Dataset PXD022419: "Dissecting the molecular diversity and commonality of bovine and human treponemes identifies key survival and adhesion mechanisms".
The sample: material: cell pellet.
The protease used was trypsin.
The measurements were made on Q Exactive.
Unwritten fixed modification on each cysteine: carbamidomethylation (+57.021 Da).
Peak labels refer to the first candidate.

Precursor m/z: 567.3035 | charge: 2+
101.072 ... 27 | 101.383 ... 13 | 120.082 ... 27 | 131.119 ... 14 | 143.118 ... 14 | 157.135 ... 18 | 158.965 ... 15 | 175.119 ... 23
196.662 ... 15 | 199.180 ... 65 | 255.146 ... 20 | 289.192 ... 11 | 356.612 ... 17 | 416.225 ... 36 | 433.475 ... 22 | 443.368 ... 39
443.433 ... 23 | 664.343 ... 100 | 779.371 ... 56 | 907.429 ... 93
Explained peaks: 175.12 y1 +R; 416.23 y4 +GSP; 664.34 y6 +TF; 779.37 y7 +D; 907.43 y8 +Q; 255.15 y2-NH3; 199.18 a2; 101.07 Q immonium; 120.08 F immonium
Best match: LLQDTFGSPR - secure
Mods: none
Calculated mass: 1132.5877 Da
Precursor error: +4.2 ppm
Source protein: Chromosomal replication initiator protein DnaA (dnaA, A0AA87TF78)
Location: 355-364
Observed mass: 1132.592 Da
Order not shown by the fragments: T5-F6, G7-P9